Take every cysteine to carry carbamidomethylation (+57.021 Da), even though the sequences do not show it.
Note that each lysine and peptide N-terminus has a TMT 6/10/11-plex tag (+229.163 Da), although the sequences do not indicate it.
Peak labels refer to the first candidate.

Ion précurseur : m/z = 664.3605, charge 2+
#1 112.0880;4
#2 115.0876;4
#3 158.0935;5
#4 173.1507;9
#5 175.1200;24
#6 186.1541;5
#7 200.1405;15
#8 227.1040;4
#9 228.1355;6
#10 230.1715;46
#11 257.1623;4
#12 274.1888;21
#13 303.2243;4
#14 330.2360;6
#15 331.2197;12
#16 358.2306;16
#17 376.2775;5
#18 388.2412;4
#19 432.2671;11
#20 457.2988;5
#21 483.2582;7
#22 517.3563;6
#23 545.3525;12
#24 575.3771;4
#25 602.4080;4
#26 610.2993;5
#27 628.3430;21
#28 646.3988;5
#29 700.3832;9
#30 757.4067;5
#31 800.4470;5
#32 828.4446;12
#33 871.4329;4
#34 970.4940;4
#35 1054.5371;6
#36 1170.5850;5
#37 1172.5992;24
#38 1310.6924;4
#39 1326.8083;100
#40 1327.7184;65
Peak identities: y1 +R 175.1200, y2 +V 274.1888, y6 628.3430, y8 +QD 871.4329, y9 +V 970.4940, b1 +Q 358.2306, b2 +V 457.2988, b4 +QD 700.3832, b5 +G 757.4067, b6 +A 828.4446, b8 +PE 1054.5371, y1-17 158.0935, y2-17 257.1623, y4-17 483.2582, a1 330.2360, a6 800.4470, parent 1327.7184, immonium R-17 112.0880, tag ion 230.1715
First choice: QVQDGAPEVR (99%)
Mods: only the fixed ones
Molecular formula: C53[13C]4H95N16[15N]O19
Theoretical neutral mass: 1326.7095 Da
Mass error: -2.3 ppm
Bond coverage: 7 of 9
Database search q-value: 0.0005
Protein's organism: Cupriavidus necator
Precursor neutral mass: 1326.706 Da
Stretches of unproven order: Q3-D4, P7-E8

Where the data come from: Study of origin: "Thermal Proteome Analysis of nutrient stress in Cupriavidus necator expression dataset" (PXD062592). The analysed material came from Cupriavidus necator H16. Sample details: strain: H16; material: cells. Digestion protease: trypsin. Mass spectrometer: Q Exactive. Multiply charged fragments may be listed at their singly charged m/z, since the data were charge-deconvoluted.